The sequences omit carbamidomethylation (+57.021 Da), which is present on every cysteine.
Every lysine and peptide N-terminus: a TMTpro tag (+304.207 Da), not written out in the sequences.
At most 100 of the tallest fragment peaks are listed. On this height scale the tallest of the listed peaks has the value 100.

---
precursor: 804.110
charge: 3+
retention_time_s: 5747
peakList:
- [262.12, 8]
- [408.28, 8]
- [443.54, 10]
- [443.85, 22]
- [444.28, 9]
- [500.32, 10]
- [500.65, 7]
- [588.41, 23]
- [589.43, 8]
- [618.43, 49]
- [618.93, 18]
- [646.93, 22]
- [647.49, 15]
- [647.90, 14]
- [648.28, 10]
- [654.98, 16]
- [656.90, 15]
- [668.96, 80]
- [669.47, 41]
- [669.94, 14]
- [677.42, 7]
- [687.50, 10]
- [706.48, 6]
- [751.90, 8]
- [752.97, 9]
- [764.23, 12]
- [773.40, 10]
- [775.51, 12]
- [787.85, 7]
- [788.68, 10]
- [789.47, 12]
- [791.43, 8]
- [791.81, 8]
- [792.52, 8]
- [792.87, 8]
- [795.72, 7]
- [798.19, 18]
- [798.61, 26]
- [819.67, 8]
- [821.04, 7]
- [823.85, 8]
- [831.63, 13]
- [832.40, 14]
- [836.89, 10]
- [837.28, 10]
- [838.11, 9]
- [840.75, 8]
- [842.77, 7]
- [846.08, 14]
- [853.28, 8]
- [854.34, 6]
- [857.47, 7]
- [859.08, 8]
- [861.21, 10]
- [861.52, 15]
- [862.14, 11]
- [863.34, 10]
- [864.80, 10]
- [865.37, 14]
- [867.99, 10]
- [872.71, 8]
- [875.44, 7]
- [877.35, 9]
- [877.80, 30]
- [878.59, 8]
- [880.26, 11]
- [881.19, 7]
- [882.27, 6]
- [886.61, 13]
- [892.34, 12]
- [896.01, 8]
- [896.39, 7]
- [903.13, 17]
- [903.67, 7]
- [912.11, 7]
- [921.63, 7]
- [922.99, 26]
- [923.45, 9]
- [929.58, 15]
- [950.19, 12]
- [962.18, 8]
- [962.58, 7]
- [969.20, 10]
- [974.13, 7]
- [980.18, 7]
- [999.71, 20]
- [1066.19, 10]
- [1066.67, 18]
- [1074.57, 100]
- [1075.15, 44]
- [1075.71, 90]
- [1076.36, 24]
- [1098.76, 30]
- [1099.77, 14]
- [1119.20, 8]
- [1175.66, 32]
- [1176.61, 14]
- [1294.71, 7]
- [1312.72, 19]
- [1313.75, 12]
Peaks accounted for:
1074.57  y11
668.96  b10++
618.43  b9++
1075.15  b19++
1175.66  y12
1098.76  b8
588.41  b3 or y12++
999.71  b7
1312.72  y13
903.13  b15++ or y18-H2O++
656.90  y13++
929.58  b16-H2O++
1176.61  y12 13C
1099.77  b8 13C
886.61  b6
1313.75  y13 13C
1066.19  b19-H2O++
687.50  b4
262.12  y2
912.11  y18++
677.42  y7
974.13  b17++
706.48  y14++
Possible sequences:
1. IAVVQAIVHTPGGWAAASDSR | 99%
Modifications: only the fixed ones | Formula: C101[13C]7H173N29[15N]2O31 | Cleavages seen: 10 of 20 | Cleavage: one end was not made by the enzyme | Order not fixed by the main ion series: I1-V3, Q5-A6, P11-W14, S18-D19, S20-R21

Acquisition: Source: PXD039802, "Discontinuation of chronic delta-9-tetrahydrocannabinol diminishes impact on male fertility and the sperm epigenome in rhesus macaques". The material is from Macaca mulatta. Sample conditions: run type: fraction series; material: seminal fluid; mixed conditions: pre-THC, moderate THC, heavy THC and post-discontinuation samples plus pooled reference. Proteolysis was carried out with trypsin. Source instrument: Orbitrap Fusion. The fragment scans are low resolution (about ±0.5 m/z).